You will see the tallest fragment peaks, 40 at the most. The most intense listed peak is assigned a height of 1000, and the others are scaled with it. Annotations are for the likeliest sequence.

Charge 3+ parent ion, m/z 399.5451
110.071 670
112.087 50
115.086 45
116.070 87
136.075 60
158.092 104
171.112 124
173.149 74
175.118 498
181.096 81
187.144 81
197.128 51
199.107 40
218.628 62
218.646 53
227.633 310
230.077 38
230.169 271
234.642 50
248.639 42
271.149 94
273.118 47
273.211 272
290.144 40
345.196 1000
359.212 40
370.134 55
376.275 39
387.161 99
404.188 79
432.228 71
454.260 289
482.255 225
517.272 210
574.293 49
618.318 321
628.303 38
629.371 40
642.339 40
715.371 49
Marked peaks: y1 +R at 175.12; y2 +D at 290.14; y3 +N at 404.19; y4 +L at 517.27; y5 +T at 618.32; y6 +P at 715.37; b1 +[TMT6plex]-D at 345.20; b2 +H at 482.26; y1-NH3 at 158.09; y2-NH3 at 273.12; y3-NH3 at 387.16; a2 at 454.26; internal-PT-CO at 171.11; internal-PT-H2O at 181.10; internal-PT at 199.11; internal-ND at 230.08; imm(H) at 110.07; imm(R-NH3) at 112.09; cleaved tag at 230.17
Leading candidate: [TMT6plex]-DHPTLNDR
Posterior probability: 0.99
Modified residues: a TMT 6/10/11-plex tag on the N-terminus
Chemical formula: C47[13C]4H82N15[15N]O17
Protein match: Serine/threonine-protein kinase tousled-like 2 (TLK2, Q86UE8)
Species: Homo sapiens
Observed mass: 1195.613 Da

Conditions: Sample origin: Homo sapiens. The sample: strain: KKU-055; material: biliary tract cancer cells; extract: whole proteome. Digestion was done with trypsin. The mass spectrometer was Q Exactive.